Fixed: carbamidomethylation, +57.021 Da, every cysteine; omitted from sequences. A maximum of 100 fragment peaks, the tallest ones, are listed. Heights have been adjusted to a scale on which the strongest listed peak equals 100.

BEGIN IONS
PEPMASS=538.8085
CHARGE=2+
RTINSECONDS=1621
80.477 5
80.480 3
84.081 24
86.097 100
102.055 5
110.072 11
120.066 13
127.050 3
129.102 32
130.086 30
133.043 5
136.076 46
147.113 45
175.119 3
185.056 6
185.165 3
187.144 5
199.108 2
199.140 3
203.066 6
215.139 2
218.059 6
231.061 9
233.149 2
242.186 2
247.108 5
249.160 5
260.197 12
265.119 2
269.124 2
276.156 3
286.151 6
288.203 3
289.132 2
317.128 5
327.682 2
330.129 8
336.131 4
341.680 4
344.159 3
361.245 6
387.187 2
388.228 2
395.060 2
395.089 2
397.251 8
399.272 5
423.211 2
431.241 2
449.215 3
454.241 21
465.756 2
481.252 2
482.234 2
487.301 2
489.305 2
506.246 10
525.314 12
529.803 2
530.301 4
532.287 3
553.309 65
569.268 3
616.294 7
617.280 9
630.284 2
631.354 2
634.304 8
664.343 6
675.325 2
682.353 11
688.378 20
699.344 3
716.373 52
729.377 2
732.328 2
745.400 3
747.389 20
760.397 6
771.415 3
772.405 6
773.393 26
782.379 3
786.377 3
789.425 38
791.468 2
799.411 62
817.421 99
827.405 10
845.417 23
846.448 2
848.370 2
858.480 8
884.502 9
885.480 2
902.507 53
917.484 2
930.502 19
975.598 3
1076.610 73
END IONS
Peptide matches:
- REPAVYTIK, almost certain, 99%
Modified residues: none; Formula: C49H81N13O14; Precursor mass error: -0.1 ppm; Cleavages seen: 6 of 8; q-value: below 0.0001; Protein: Helix-turn-helix domain-containing protein (FUT82_16235, A0A0B7H1F1); Location: 144-152; Order taken from the database: R1-E2, P3-A4
Peak identities:
- 147.113: y1
- 260.197: y2
- 361.245: y3
- 791.468: y7
- 286.151: b2
- 454.241: b4
- 553.309: b5
- 716.373: b6
- 817.421: b7
- 930.502: b8
- 465.756: b8^2
- 129.102: y1-18
- 130.086: y1-17
- 242.186: y2-18
- 902.507: y8-18
- 269.124: b2-17
- 699.344: b6-17
- 799.411: b7-18
- 525.314: a5
- 688.378: a6
- 789.425: a7
- 529.803: p-18^2
- 530.301: p-17^2
- 1076.610: p
- 187.144: int. TI-28
- 215.139: int. TI
- 247.108: int. YT-18
- 265.119: int. YT
- 84.081: Imm-K-17
- 86.097: Imm-L/I
- 102.055: Imm-E
- 136.076: Imm-Y
Likely also present: DDVIQTEEK (2+, m/z 538.76): b2 231.061, y2 276.156, b3 330.129, y4 506.246, y5 634.304, y6 747.389

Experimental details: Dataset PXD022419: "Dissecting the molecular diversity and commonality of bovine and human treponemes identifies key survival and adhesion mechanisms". The sample: organism: Treponema phagedenis; material: cell pellet. The proteins were cleaved with trypsin. The peptides were measured on Q Exactive.